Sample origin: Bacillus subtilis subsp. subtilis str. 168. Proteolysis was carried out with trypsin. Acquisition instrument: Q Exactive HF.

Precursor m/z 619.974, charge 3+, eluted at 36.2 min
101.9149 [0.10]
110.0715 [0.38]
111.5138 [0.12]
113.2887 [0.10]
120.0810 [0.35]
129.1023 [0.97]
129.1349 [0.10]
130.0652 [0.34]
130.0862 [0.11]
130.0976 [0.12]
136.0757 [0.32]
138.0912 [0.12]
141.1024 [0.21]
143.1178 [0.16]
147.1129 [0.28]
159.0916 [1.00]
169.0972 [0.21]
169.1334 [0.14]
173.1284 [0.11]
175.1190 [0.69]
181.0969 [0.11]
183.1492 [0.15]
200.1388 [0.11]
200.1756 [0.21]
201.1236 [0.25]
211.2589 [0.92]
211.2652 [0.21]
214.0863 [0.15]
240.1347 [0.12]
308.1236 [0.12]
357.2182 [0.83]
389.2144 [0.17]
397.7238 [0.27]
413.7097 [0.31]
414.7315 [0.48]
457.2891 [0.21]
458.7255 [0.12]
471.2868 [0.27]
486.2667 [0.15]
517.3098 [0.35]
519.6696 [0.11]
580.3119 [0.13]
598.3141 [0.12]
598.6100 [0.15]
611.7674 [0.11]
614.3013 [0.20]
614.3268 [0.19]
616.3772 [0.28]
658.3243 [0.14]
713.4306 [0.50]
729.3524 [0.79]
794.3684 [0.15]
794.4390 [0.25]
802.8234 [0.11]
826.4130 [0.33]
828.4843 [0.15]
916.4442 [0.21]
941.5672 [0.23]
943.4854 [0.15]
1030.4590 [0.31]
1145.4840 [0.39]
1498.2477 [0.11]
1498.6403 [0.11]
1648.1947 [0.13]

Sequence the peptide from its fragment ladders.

The 3+ precursor ion, m/z 619.974, has neutral mass 1856.900 Da.

Here is the y series, read from the C-terminus and starting from water plus a proton (19.018):
y1 175.1190: +156.1012 = R
y3 389.2144: +214.0954 = a gap (could be D + V, in either order)
y4 517.3098: +128.0954 = K
y5 616.3772: +99.0674 = V
y6 713.4306: +97.0534 = P
y8 943.4854: +230.0548 = tentatively D + D
Step from the last y ion to MH+: 914.42 = a gap (residues unknown)

Take a proton (1.007) as the start and read the b series from the N-terminus:
b ion 486.2667: +485.2594 = a gap (residues unknown)
b ion 614.3268: +128.0601 = Q
b ion 729.3524: +115.0256 = D
b ion 1030.4590: +301.1066 = a gap (could be D + W, in either order)
b ion 1145.4840: +115.0250 = D

Across the two ladders, b 729.3524 to the complement of y 943.4854: 186.08 = W
Across the two ladders, b 1030.4590 to the complement of y 943.4854: 115.03 = D

The steps fix <gap 485.2594>QDWDDPVK<gap 214.0954>R, where a mass stands for residues that they leave open.

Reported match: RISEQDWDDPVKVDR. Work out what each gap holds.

- RISE: calculated 485.260, observed 485.2594
- VD: calculated 214.095, observed 214.0954
Total: 1856.902 Da calculated, 1856.900 Da from the precursor.

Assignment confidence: 0.99
Peaks accounted for:
ion	m/z
imm W	159.09
y1	175.12
y3	389.21
y7^2+	414.73
b4	486.27
y4	517.31
precursor-NH3^3+	614.30
b5	614.33
y5	616.38
y6	713.43
b6	729.35
y8	943.49
b8	1030.46
b9	1145.48